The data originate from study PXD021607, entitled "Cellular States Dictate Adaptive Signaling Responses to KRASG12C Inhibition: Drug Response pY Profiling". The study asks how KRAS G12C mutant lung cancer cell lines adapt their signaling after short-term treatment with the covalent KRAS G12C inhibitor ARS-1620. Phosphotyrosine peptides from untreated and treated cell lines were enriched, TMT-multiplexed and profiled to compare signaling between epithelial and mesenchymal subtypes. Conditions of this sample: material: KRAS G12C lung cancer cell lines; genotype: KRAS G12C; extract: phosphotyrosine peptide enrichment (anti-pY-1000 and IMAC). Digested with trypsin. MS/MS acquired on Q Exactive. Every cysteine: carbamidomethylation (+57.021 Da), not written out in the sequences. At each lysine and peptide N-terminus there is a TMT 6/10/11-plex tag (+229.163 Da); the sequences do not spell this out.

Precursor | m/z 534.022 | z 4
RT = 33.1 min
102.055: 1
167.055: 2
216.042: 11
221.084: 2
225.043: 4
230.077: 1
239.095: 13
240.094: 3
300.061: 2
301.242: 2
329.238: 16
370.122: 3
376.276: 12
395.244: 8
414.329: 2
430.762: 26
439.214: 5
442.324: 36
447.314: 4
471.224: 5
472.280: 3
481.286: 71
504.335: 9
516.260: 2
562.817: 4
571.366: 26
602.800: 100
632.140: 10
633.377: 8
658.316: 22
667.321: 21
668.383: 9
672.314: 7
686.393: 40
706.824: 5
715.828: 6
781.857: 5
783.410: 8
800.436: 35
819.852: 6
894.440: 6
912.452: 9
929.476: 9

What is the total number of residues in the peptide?
Length: 14 residues.

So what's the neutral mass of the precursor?
2132.059 Da, obtained as 4 × (m/z − 1.00728).

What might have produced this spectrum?
#1 VIEDNEY(ph)TAREGAK (confidence 0.90)
#2 VIEDNEYT(ph)AREGAK (confidence 0.10)
Same sequence; the site is what is uncertain.

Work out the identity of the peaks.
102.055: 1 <Imm-E>
167.055: 2 <?>
216.042: 11 <Imm-Y(ph)>
221.084: 2 <?>
225.043: 4 <?>
230.077: 1 <DN internal>
239.095: 13 <?>
240.094: 3 <?>
300.061: 2 <?>
301.242: 2 <a1>
329.238: 16 <b1>
370.122: 3 <?>
376.276: 12 <y1>
395.244: 8 <y5²⁺>
414.329: 2 <a2>
430.762: 26 <y6²⁺>
439.214: 5 <?>
442.324: 36 <b2>
447.314: 4 <y2>
471.224: 5 <?>
472.280: 3 <y7-H2O²⁺>
481.286: 71 <y7²⁺>
504.335: 9 <y3>
516.260: 2 <?>
562.817: 4 <?>
571.366: 26 <b3>
602.800: 100 <y8²⁺>
632.140: 10 <?>
633.377: 8 <y4>
658.316: 22 <y9-H2O²⁺>
667.321: 21 <y9²⁺>
668.383: 9 <b4-H2O>
672.314: 7 <?>
686.393: 40 <b4>
706.824: 5 <?>
715.828: 6 <y10-NH3²⁺>
781.857: 5 <y11²⁺>
783.410: 8 <b5-NH3>
800.436: 35 <b5>
819.852: 6 <?>
894.440: 6 <?>
912.452: 9 <b6-NH3>
929.476: 9 <b6>

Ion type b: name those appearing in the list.
b1, b2, b3, b4, b5 and b6.

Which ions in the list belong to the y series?
y1, y2, y3, y4, y5, y6, y7, y8, y9 and y11.